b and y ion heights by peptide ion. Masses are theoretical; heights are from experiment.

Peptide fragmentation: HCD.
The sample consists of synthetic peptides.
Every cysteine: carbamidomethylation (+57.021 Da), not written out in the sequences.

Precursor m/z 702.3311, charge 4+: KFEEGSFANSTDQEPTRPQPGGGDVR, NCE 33
175.119 10 y1
195.111 1 y3(2+)
274.187 89 y2
276.171 2 b2
329.169 3 y7(2+)
389.214 1 y3
405.213 4 b3
412.886 2 y12(3+)
413.193 1 b7(2+)
441.725 1 y9(2+)
446.236 1 y4
448.711 1 b8(2+)
503.257 2 y5
505.733 1 b9(2+)
519.776 2 y10(2+)
534.256 4 b4
549.249 3 b10(2+)
560.279 3 y6
570.299 4 y11(2+)
591.277 3 b5
618.826 100 y12(2+)
642.294 1 b17(3+)
657.331 12 y7
678.309 11 b6
683.347 26 y13(2+)
747.376 31 y14(2+)
785.836 2 b14(2+)
804.890 38 y15(2+)
825.378 19 b7
855.414 19 y16(2+)
882.443 10 y9
896.415 20 b8
898.930 13 y17(2+)
955.951 8 y18(2+)
991.470 2 y19(2+)
1010.458 12 b9
1011.464 8 b18(2+)
1075.493 2 b19(2+)
1097.490 4 b10
1198.537 2 b11
1313.564 5 b12
1441.623 1 b13

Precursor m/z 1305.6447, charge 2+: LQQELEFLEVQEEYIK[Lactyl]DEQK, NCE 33
147.113 3 y1
242.150 52 b2
275.171 15 y2
370.208 28 b3
404.214 13 y3
499.251 30 b4
519.241 56 y4
612.335 12 b5
719.357 100 y5
741.378 18 b6
832.441 38 y6
888.446 11 b7
995.504 34 y7
1001.530 7 b8
1124.547 14 y8
1253.590 25 y9
1381.648 32 y10
1480.717 28 y11
1609.759 26 y12
1722.843 21 y13
1869.912 16 y14

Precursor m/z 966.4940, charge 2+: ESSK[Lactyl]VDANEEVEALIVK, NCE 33
147.113 15 y1
217.082 4 b2
246.181 24 y2
359.265 22 y3
472.349 21 y4
504.230 22 b4
543.386 23 y5
603.298 7 b5
672.429 18 y6
771.497 12 y7
900.540 9 y8
1029.583 14 y9
1143.626 27 y10
1214.663 29 y11
1329.690 100 y12
1428.758 49 y13

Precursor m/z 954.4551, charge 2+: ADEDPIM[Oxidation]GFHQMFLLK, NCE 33
147.113 100 y1
187.071 62 b2
260.197 77 y2
316.114 20 b3
373.281 19 y3
431.141 43 b4
520.349 25 y4
528.194 24 b5
641.278 17 b6
651.390 25 y5
739.388 37 y12(2+)
779.448 19 y6
861.423 18 y14(2+)
916.507 46 y7
1120.597 53 y9
1267.633 64 y10
1380.717 46 y11

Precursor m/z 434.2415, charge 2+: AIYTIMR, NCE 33
175.119 27 y1
185.128 14 b2
260.649 1 y4(2+)
306.159 8 y2
342.181 1 y5(2+)
348.192 1 b3
419.243 19 y3
520.291 43 y4
683.354 100 y5
796.439 2 y6

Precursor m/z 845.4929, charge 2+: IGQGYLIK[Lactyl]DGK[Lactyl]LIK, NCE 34
147.113 32 y1
171.113 20 b2
260.197 17 y2
299.171 18 b3
356.193 12 b4
373.281 16 y3
519.256 17 b5
529.826 4 y8(2+)
573.397 9 y4
630.419 67 y5
632.340 9 b6
745.445 57 y6
945.562 100 y7
1058.646 77 y8
1171.730 67 y9
1317.705 8 b11
1334.793 15 y10
1391.814 35 y11